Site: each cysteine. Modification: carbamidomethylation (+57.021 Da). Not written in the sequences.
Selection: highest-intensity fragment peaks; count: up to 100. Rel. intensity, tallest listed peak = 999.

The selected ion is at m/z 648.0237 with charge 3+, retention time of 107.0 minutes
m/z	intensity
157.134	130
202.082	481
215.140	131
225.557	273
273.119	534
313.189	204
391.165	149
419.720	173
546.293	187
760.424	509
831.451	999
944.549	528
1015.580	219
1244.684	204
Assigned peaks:
* 202.082 = b2
* 215.140 = IT internal
* 273.119 = b3
* 313.189 = ALAG internal
* 546.293 = y4
* 760.424 = y6
* 831.451 = y7
* 944.549 = y8
* 1015.580 = y9
* 1244.684 = y12
Peptide: NSALAGAITGAALALTLEER [0.90]
Mods: none; Error: -2.0 ppm; Matched intensity: 85%; Protein's organism: Solanum lycopersicum; Measured neutral mass: 1941.049 Da; Stretches of unproven order: N1-S2, L4-I8, T9-A11, L15-T16, L17-R20

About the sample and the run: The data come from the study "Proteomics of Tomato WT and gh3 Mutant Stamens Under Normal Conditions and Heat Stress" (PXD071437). Organism of origin: Solanum lycopersicum. Recorded for this sample: strain: Micro-Tom; material: stamens from 10 mm floral buds. Digestion: trypsin. Instrument: Q Exactive.